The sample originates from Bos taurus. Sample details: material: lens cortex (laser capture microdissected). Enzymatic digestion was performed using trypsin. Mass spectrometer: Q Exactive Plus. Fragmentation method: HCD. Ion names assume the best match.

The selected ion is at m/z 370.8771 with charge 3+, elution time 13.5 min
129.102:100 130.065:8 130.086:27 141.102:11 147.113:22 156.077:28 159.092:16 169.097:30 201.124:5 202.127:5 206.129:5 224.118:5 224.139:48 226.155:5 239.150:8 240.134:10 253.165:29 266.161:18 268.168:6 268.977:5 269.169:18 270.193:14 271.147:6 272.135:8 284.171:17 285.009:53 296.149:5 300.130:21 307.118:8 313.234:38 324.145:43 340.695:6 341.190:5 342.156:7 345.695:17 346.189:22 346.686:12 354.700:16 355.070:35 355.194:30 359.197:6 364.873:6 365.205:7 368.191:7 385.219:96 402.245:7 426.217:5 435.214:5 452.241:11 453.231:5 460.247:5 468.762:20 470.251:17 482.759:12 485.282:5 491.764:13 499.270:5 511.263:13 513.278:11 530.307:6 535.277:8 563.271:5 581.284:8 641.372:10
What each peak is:
147.113 → y1
284.171 → y2
470.251 → y3
499.270 → y7++
270.193 → b2
385.219 → b3
513.278 → b4
641.372 → b5
482.759 → b7++
129.102 → y1-H2O
130.086 → y1-NH3
266.161 → y2-H2O
452.241 → y3-H2O
355.194 → y5-NH3++
253.165 → b2-NH3
368.191 → b3-NH3
485.282 → a4
364.873 → precursor-H2O+++
365.205 → precursor-NH3+++
159.092 → W immonium
Shortlist:
#1 IRDQKWHK, probability 0.99
Modifications: none; Chemical formula: C50H79N17O12; Theoretical neutral mass: 1109.6094 Da; Mass error: +0.1 ppm; Explained intensity: 43%; Bond coverage: 7 of 7; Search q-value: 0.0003; Source protein: Beta-crystallin B3 (CRYBB3, P19141); Location: 197-204; Organism: Bos taurus; Measured neutral mass: 1109.609 Da